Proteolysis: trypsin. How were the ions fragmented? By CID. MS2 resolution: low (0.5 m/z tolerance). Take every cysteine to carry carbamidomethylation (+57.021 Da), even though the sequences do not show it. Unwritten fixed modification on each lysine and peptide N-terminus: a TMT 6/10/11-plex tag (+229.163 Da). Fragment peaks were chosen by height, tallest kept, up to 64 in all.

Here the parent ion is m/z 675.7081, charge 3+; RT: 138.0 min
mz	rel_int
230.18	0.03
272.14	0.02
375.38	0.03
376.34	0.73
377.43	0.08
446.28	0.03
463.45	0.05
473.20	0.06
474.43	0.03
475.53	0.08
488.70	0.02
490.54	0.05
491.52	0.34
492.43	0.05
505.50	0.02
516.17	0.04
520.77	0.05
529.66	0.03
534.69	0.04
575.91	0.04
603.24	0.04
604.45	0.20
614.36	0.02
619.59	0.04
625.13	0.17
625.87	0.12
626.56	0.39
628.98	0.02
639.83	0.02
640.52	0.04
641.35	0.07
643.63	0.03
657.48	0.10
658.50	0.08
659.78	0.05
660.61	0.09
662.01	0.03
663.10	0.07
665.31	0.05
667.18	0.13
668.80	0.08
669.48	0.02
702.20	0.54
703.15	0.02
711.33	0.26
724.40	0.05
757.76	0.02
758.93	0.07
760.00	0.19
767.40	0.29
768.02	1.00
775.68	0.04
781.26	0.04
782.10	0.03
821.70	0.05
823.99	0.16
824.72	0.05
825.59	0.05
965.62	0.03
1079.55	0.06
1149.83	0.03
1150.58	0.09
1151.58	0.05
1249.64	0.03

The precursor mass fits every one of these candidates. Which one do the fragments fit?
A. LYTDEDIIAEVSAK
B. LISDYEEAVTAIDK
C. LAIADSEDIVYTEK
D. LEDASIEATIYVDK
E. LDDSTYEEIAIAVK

B = LISDYEEAVTAIDK. Tally of matched b and y ions: 4 for A, 9 for B, 3 for C, 5 for D and 4 for E.

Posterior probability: 99%
Fragment matches: 376.34 (y(1)), 491.52 (y(2)), 604.45 (y(3)), 821.70 (b(5)), 1079.55 (b(7)), 1150.58 (b(8)), 575.91 (b(8)^2+), 1249.64 (b(9)), 625.13 (b(9)^2+), 711.33 (b(11)^2+), 768.02 (b(12)^2+), 657.48 (y(4)-H2O), 640.52 (b(4)-H2O), 667.18 (b(10)-H2O^2+), 702.20 (b(11)-H2O^2+), 377.43 (y(1) isotope), 492.43 (y(2) isotope), 1151.58 (b(8) isotope)